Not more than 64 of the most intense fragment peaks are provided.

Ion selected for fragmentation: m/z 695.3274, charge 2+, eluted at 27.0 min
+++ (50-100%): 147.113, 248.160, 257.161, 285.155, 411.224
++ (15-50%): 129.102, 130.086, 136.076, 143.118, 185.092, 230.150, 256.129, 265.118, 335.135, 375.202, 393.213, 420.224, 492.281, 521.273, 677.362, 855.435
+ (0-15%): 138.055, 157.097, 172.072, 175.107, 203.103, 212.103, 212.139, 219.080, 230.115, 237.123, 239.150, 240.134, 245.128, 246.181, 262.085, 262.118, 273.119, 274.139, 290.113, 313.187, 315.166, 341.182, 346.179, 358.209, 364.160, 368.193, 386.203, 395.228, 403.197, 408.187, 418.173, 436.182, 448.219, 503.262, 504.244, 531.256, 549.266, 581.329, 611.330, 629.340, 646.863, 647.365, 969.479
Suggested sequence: TTAM(ox)NPEHPFTK - 0.99
PTMs: oxidation on M4
Precursor mass error: +0.6 ppm
Bonds covered: 9 of 11
Protein: Pyruvate-ferredoxin oxidoreductase (TDE_2198, Q73KL9)
Location: 205-216
Observed mass: 1388.640 Da
Order taken from the database: P6-E7
Interpreted peaks: y2 at 248.160; y1 at 147.113; y1-H2O at 129.102; y4 at 492.281; y1-NH3 at 130.086; b2-H2O at 185.092; y2-H2O at 230.150; y7 at 855.435; b3-H2O at 256.129; a2 at 175.107; y5 at 629.340; internal PEH at 364.160; y5-H2O at 611.330; b2 at 203.103; b3 at 274.139; y8 at 969.479; y3 at 395.228

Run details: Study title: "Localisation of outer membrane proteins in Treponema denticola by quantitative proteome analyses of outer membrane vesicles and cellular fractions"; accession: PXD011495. The sample was obtained from Treponema denticola ATCC 35405. Recorded for this sample: strain: ATCC 35405. Proteins were subjected to digestion with trypsin. Instrument: Q Exactive.